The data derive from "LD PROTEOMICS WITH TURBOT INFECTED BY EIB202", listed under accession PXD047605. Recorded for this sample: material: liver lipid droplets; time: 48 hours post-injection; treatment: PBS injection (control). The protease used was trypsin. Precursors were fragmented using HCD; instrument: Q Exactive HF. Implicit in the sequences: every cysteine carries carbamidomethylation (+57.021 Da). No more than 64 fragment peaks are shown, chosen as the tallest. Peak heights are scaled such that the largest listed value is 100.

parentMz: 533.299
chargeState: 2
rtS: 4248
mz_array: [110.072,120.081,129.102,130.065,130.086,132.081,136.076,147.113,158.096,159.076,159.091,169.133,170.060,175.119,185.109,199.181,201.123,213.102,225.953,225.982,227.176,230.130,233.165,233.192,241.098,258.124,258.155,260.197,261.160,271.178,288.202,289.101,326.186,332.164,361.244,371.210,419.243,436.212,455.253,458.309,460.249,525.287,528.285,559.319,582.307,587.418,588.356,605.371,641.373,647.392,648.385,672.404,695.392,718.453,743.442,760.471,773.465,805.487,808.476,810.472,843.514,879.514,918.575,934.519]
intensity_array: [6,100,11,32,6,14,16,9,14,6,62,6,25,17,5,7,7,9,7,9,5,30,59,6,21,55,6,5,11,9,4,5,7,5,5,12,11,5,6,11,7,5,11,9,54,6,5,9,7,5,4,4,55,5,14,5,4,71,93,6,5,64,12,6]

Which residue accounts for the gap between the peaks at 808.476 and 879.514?
Gap of 71.038 observed, consistent with residue mass 71.037 for alanine (A).

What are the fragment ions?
{"175.119": "y1", "288.202": "y2", "419.243": "y3", "582.307": "y4", "695.392": "y5", "808.476": "y6", "879.514": "y7", "258.124": "b2", "371.210": "b3", "271.178": "y2-NH3", "230.130": "a2", "199.181": "internal LL-CO", "227.176": "internal LL", "136.076": "imm(Y)", "159.091": "imm(W)"}

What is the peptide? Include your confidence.
WALLYMIR (confidence 99%)
Apparently also in the isolation window: FLSMLLTLK [z=2] - y1 147.113, y2 260.197, b2 261.160, y3 361.244, y6 718.453, y7 805.487, y8 918.575